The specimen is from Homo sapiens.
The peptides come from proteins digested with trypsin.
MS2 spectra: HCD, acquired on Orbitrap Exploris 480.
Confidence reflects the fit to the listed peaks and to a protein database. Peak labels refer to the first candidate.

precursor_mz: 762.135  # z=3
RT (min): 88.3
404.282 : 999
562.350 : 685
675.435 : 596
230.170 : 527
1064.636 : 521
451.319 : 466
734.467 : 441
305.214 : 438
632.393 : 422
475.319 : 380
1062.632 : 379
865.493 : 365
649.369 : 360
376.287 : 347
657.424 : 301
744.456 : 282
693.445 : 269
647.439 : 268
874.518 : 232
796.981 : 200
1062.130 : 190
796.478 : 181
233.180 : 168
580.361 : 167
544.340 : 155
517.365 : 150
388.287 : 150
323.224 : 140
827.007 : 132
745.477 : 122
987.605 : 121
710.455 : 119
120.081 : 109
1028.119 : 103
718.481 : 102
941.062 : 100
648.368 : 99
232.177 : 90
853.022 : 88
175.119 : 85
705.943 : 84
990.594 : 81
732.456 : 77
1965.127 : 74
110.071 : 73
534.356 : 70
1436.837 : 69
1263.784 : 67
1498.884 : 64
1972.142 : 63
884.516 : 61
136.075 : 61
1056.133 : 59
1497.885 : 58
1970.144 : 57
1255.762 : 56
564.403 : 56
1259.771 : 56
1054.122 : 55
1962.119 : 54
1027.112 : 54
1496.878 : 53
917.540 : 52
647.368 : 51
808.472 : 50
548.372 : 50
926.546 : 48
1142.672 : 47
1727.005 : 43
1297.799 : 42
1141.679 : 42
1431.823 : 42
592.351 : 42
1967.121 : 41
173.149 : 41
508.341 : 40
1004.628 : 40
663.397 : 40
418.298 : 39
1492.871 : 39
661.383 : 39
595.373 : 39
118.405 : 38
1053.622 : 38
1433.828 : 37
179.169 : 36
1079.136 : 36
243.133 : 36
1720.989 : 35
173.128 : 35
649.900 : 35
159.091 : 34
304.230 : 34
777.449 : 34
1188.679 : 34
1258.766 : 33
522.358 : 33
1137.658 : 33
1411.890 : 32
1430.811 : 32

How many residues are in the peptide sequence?
12 residues.

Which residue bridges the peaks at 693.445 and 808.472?
A difference of 115.027 is observed; it matches aspartate (D), residue mass 115.027.

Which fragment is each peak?
int. LE at 243.133 | cleaved tag at 305.214 | a1 at 376.287 | b1 at 404.282 | y1 at 451.319 | b2 at 517.365 | y2-H2O at 562.350 | y2 at 580.361 | b3 at 632.393 | y3-H2O at 675.435 | y3 at 693.445 | y7 2+ at 705.943 | b7 2+ at 710.455 | int. ELK[TMTpro]G at 732.456 | b4 at 745.477 | b9 2+ at 796.478 | b9 2+ isotope at 796.981 | y4 at 808.472 | y9 2+ at 827.007 | b10 2+ at 853.022 | y5 at 865.493 | b5 at 874.518 | y10 2+ at 884.516 | b11 2+ at 917.540 | y11 2+ at 941.062 | b6 at 987.605 | y6 at 1297.799

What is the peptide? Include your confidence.
[TMTpro]-VLDLELK[TMTpro]GDIEK[TMTpro]
Confidence in the match: near certain

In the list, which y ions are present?
y1, y2, y3, y4, y5, y6, y7, y9, y10 and y11.

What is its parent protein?
Annexin A1 (ANXA1, P04083), residues 251 to 262.

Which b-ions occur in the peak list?
b1, b2, b3, b4, b5, b6, b7, b9, b10 and b11.